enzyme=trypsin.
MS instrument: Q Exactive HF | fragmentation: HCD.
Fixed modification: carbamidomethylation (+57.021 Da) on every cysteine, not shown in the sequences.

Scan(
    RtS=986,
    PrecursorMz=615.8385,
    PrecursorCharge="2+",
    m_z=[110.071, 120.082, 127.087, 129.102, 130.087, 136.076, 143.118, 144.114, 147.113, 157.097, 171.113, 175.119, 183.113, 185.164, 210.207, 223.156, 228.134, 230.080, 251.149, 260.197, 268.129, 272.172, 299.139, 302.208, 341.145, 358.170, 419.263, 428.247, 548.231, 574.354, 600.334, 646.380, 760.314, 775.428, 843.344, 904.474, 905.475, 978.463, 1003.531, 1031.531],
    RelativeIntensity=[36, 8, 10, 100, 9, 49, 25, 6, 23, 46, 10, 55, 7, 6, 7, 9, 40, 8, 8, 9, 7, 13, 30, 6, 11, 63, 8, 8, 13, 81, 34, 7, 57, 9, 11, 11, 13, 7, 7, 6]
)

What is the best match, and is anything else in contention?
GVAVEELNSGKK
Reliability: 0.99
Lower-ranked matches: nothing close

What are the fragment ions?
- a2, 129.102
- b2, 157.097
- b3, 228.134
- y1, 147.113
- y8 iso1, 905.475
- y8, 904.474
- y1-NH3, 130.087
- y7, 775.428
- y4, 419.263
- y6, 646.380
- y9, 1003.531

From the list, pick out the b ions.
b2 and b3.